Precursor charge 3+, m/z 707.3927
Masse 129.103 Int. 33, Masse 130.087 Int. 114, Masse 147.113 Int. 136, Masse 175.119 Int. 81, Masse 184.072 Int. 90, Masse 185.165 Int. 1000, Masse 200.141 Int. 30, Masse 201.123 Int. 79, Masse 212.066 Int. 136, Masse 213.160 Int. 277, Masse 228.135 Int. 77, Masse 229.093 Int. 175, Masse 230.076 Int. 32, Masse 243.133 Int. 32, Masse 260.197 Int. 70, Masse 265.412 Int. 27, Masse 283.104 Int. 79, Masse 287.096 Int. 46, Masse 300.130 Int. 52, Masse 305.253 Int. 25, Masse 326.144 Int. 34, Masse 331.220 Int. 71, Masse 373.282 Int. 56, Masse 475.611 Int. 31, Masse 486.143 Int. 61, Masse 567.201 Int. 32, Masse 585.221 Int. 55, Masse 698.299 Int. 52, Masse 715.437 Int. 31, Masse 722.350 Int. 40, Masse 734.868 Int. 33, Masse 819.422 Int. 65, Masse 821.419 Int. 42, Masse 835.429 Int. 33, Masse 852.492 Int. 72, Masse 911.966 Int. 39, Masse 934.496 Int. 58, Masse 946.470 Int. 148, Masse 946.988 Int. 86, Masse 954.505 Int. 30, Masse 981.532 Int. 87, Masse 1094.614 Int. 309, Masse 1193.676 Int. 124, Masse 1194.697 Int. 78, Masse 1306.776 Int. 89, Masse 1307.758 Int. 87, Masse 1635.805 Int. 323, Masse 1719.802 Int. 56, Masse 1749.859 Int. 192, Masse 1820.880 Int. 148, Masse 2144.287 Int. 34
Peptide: LVDNGDTVLVIEHNLDIIK (firm)
PTMs: none | Elemental formula: C94H158N24O31 | Calculated mass: 2119.1525 Da | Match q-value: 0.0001 | Species: Bacillus subtilis | Neutral mass: 2119.156 Da
Peak annotations:
y1-H2O: 129.103
y1-NH3: 130.087
y1: 147.113
a2: 185.165
NL-CO internal: 200.141
TV internal: 201.123
b2: 213.160
NL internal: 228.135
DN internal: 230.076
IE internal: 243.133
y2: 260.197
DNG internal: 287.096
y3: 373.282
b7-NH3: 698.299
y6: 715.437
y7: 852.492
y17++: 954.505
y8: 981.532
y9: 1094.614
y10: 1193.676
y11: 1306.776

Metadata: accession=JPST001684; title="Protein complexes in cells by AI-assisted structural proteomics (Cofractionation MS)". The analysed material came from Bacillus subtilis subsp. subtilis str. 168. Experimental condition: strain: 168. Enzyme: trypsin. MS used: Q Exactive.